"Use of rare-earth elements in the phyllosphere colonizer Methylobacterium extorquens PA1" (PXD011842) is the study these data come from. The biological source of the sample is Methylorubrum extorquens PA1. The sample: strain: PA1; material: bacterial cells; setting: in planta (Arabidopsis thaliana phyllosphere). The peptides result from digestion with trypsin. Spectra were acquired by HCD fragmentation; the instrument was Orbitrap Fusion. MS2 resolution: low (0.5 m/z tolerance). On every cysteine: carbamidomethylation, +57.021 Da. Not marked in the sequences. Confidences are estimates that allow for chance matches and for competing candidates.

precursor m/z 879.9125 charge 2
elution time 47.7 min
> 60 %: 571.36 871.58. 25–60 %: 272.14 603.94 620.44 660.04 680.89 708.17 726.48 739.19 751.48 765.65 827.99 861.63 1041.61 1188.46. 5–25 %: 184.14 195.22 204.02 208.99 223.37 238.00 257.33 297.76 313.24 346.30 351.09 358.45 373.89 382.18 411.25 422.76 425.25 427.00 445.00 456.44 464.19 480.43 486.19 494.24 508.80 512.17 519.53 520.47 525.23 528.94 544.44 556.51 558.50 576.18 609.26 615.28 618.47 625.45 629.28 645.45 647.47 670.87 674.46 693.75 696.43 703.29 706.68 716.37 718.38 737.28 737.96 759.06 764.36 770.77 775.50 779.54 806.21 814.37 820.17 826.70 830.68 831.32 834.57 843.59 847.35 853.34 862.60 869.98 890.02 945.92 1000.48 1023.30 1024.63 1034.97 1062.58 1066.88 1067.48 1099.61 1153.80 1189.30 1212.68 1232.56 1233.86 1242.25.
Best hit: NNGGGFLDEHFPQAQK (0.95)
Chemical formula: C77H111N23O25; Calculated monoisotopic mass: 1757.8121 Da; From protein: Formamidase (BK022_14030, A0A1S1P8C9); Position in protein: 111-126; Precursor neutral mass: 1757.810 Da
Annotated peaks: 571.36 = y5, 765.65 = y14^2, 1041.61 = b10, 1188.46 = b11, 346.30 = y3, 718.38 = y6, 1212.68 = y10, 1189.30 = b11 iso1, 1099.61 = y9, 382.18 = b5-H2O, 775.50 = b8